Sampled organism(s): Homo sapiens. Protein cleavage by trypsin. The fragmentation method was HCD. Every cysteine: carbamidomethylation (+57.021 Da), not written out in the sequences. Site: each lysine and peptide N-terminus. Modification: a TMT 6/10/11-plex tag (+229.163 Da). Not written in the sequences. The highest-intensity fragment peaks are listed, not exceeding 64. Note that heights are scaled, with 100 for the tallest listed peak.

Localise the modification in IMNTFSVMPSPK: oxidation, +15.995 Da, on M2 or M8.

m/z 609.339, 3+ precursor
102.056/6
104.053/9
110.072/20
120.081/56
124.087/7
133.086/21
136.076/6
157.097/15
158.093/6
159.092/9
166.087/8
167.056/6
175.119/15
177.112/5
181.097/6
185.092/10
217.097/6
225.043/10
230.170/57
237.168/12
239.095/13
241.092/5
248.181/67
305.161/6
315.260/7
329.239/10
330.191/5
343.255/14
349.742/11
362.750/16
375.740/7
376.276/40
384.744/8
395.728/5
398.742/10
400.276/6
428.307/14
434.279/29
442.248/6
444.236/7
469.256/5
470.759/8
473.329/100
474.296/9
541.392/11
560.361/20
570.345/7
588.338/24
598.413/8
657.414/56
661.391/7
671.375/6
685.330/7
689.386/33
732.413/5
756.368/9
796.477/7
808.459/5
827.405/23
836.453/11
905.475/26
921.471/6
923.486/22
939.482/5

What is seen for b(3) at 588.338, b(4) at 689.386 and b(6) at 923.486 fits M8 and does not fit M2. The site is M8, and the peptide is written IMNTFSVM[Oxidation]PSPK.

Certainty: firm
Marked peaks: Imm-M at 104.053, Imm-F at 120.081, int. PS-CO at 157.097, int. PS at 185.092, tag ion at 230.170, y(2)²⁺ at 237.168, a(1) at 315.260, b(1) at 343.255, y(1) at 376.276, y(2) at 473.329, b(2) at 474.296, y(3) at 560.361, b(3) at 588.338, y(4) at 657.414, a(4) at 661.391, b(4)-H2O at 671.375, b(4) at 689.386, a(5) at 808.459, b(5) at 836.453, b(6)-H2O at 905.475, b(6) at 923.486